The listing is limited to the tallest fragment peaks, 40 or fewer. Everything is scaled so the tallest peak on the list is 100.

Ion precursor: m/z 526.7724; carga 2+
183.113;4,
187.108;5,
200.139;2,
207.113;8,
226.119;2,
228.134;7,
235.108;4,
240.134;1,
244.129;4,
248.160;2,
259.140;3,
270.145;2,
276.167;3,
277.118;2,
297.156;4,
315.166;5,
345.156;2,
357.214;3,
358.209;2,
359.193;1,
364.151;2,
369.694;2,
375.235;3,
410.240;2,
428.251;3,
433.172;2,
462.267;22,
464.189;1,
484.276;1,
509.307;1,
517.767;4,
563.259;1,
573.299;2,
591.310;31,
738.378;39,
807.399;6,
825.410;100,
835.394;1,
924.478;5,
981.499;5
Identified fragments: 187.108: internal-VS; 200.139: a3+; 207.113: internal-SF-CO; 226.119: internal-GVS-H2O; 228.134: b3+; 235.108: internal-SF; 244.129: internal-GVS; 259.140: y2-NH3+; 276.167: y2+; 277.118: internal-FE; 297.156: b4-H2O+; 315.166: b4+; 358.209: y3-NH3+; 364.151: internal-SFE; 369.694: y6++; 375.235: y3+; 462.267: y4+; 517.767: p-H2O++; 573.299: y5-H2O+; 591.310: y5+; 738.378: y6+; 807.399: y7-H2O+; 825.410: y7+; 924.478: y8+; 981.499: y9+
Interpretation: AGVSFESVTR
How sure: 99%
Runners-up: -
Modifications: none | Monoisotopic mass: 1051.5298 Da | Mass error: +0.4 ppm | Bond coverage: 8 of 9 | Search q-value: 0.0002 | Protein: UDP-N-acetylmuramate:L-alanyl-gamma-D-glutamyl-meso-diaminopimelate ligase (mpl, Q8KCE3) | Location: 302-311 | Order not shown by the fragments: T9-R10

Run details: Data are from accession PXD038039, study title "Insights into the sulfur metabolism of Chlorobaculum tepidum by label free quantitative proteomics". The sample analysed here came from Chlorobaculum tepidum TLS. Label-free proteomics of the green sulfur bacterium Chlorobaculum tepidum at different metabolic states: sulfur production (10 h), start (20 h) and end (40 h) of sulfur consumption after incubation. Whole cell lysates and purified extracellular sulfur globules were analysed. The sample: material: extracellular sulfur globules; time: 20 hours post incubation. The peptides come from proteins digested with trypsin. Acquired with HCD fragmentation.